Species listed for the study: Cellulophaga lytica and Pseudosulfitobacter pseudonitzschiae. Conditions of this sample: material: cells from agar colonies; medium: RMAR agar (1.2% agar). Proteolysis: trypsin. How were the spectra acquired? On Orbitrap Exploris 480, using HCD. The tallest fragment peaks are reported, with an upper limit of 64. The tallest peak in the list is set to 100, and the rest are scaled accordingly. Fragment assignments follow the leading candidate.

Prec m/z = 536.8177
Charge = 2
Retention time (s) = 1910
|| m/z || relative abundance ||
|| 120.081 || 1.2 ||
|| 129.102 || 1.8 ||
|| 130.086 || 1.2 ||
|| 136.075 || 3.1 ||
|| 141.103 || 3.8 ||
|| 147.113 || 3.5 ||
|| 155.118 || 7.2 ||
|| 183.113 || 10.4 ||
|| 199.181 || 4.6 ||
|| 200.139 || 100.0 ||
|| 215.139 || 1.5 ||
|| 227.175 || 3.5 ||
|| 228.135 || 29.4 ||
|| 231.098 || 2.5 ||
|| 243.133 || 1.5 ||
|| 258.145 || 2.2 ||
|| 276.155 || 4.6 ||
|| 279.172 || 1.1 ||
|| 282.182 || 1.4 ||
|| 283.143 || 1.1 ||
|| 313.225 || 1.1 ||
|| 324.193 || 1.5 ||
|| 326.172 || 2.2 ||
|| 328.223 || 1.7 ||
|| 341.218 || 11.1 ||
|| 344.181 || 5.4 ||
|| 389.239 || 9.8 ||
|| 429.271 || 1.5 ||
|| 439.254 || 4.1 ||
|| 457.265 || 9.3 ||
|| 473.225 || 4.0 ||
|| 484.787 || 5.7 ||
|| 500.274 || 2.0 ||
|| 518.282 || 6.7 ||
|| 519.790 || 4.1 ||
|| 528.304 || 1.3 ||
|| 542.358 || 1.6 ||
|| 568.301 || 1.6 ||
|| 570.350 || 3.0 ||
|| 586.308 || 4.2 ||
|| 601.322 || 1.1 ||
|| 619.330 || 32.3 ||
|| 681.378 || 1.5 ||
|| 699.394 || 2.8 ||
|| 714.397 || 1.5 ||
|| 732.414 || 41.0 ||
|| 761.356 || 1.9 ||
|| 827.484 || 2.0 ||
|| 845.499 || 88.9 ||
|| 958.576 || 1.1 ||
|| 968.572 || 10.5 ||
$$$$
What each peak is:
  147.113 y1 +K
  276.155 y2 +E
  389.239 y3 +L
  518.282 y4 +E
  619.330 y5 +T
  732.414 y6 +I
  845.499 y7 +L
  958.576 y8 +I
  228.135 b2 +NI
  341.218 b3 +L
  129.102 y1-H2O
  130.086 y1-NH3
  258.145 y2-H2O
  500.274 y4-H2O
  601.322 y5-H2O
  714.397 y6-H2O
  827.484 y7-H2O
  324.193 b3-NH3
  200.139 a2
  313.225 a3
  528.304 precursor-NH3²⁺
  199.181 internal IL-CO
  215.139 internal IT
  227.175 internal IL
  231.098 internal TE
  243.133 internal EL
  326.172 internal ITE-H2O
  328.223 internal LIT
  344.181 internal ITE
  457.265 internal LITE
  473.225 internal TELE
Interpretation: NILITELEK
Reliability: 99%
Modified residues: none; Precursor mass error: +3.0 ppm; Bond coverage: 8 of 8; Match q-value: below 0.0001; From protein: Aminotransferase (Celly_0582, F0RAM4); Residues: 300-308; Organism: Cellulophaga lytica; Precursor neutral mass: 1071.621 Da